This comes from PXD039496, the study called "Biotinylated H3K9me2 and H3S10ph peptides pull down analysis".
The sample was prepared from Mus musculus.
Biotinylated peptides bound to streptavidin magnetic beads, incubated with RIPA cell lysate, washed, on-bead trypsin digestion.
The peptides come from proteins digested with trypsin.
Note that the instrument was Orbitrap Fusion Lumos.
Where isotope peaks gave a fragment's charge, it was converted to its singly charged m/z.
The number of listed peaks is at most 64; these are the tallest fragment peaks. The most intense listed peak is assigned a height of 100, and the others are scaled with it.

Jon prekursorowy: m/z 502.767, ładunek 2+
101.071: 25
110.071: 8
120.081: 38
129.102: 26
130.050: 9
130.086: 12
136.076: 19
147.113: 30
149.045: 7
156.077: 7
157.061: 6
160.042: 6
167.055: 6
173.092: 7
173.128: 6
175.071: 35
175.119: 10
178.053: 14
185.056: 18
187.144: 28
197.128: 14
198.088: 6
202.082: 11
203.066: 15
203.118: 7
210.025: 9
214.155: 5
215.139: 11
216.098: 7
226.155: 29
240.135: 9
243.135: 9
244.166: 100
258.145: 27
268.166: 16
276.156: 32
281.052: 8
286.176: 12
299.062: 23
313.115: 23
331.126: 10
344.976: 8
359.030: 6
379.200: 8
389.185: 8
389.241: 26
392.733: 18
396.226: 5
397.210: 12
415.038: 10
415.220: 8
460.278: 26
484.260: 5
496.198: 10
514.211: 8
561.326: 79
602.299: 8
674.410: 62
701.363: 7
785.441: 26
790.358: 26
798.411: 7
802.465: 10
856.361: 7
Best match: DSQITAIEK
Estimated confidence: confident, 99%
Mods: none
Molecular formula: C42H73N11O17
Calculated mass: 1003.5186 Da
Intensity explained: 57%
From protein: RNA polymerase II-associated factor 1 homolog (Paf1, Q8K2T8)
Residues: 173-181
Stretches of unproven order: D1-S2
Assigned peaks: 101.071 imm(Q) | 129.102 y1-H2O | 130.086 y1-NH3 | 147.113 y1 | 173.092 TA internal | 175.071 a2 | 185.056 b2-H2O | 187.144 IT-CO internal | 197.128 IT-H2O internal | 198.088 SQ-H2O internal | 203.066 b2 | 215.139 IT internal | 216.098 SQ internal | 243.135 IE internal | 258.145 y2-H2O | 268.166 ITA-H2O internal | 276.156 y2 | 286.176 ITA internal | 313.115 b3-H2O | 331.126 b3 | 389.241 y3 | 392.733 y7-H2O(2+) | 415.220 TAIE internal | 460.278 y4 | 561.326 y5 | 674.410 y6 | 785.441 y7-NH3 | 802.465 y7